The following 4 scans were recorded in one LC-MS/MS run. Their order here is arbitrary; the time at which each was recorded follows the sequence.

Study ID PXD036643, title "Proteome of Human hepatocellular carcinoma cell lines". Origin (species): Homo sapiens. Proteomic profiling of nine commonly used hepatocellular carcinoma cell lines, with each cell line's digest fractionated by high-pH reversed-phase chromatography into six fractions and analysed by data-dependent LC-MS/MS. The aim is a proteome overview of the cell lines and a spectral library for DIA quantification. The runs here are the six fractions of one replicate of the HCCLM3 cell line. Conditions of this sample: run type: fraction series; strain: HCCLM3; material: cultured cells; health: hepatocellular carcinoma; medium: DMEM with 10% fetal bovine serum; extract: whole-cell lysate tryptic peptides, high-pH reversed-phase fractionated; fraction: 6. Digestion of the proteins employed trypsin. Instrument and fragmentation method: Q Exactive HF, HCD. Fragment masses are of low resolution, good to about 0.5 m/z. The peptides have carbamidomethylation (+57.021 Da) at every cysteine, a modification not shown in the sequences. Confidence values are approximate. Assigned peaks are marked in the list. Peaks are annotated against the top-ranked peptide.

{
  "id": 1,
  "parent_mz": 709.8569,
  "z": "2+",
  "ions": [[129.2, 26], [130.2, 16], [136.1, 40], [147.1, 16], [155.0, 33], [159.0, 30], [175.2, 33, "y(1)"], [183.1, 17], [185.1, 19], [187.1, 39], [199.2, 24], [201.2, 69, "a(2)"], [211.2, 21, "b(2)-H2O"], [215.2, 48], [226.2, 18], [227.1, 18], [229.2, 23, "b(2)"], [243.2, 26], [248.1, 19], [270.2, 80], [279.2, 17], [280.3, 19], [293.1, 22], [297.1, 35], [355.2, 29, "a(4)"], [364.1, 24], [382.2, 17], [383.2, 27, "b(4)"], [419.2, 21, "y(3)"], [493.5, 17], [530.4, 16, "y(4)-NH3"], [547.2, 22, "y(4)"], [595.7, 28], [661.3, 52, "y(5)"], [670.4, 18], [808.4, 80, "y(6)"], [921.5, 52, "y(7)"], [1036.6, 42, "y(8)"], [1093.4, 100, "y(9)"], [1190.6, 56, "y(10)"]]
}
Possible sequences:
1) DLPGDLFNQLMR (0.99)
Eluted at 77.5 min

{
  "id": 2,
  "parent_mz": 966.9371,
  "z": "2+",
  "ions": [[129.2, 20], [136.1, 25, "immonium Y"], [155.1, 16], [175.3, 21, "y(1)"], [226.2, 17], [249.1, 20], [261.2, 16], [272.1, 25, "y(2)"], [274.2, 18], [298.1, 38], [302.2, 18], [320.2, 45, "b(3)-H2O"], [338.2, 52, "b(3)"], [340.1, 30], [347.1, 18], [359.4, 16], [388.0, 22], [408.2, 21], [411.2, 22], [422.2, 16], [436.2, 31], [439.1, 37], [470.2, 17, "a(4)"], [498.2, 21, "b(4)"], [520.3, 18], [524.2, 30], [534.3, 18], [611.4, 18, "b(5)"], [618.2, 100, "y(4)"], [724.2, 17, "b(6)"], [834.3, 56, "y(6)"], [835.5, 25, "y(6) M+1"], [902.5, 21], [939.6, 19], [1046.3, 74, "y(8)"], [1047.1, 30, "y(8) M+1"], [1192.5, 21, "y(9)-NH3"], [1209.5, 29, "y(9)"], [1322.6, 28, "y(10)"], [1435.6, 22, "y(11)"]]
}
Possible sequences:
1) SIHCLLYPDTDWCPR (0.99)
Eluted at 57.6 min

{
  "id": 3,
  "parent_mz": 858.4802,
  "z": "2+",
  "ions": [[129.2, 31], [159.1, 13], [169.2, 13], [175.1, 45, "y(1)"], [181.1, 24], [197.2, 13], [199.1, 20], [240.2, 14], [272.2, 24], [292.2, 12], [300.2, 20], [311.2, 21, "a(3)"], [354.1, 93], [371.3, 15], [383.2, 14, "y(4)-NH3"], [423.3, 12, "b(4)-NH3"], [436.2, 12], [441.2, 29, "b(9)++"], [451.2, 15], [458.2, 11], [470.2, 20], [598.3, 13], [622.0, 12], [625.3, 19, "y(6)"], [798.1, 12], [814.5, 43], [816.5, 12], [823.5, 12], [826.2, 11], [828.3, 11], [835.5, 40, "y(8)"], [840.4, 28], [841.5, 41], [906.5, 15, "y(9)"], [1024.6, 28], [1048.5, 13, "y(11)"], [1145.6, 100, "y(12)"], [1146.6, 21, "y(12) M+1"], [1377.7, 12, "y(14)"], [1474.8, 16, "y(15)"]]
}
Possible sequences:
1) LKPTMPAAAPIPQPAGR (0.99)
Eluted at 40.7 min

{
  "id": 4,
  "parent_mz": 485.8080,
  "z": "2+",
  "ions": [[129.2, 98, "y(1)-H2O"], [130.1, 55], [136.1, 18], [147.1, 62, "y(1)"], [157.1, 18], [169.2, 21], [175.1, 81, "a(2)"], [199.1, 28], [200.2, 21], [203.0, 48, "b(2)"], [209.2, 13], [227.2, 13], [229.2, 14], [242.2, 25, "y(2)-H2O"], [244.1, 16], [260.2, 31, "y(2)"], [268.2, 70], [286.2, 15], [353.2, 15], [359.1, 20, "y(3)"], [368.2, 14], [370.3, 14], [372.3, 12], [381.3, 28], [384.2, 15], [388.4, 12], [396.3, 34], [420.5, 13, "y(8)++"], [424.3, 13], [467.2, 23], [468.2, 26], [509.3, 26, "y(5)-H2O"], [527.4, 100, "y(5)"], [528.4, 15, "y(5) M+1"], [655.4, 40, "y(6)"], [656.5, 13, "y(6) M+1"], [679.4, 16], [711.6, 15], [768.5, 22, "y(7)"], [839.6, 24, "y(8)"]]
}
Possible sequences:
1) MAIKPAVLK (0.99)
Eluted at 31.7 min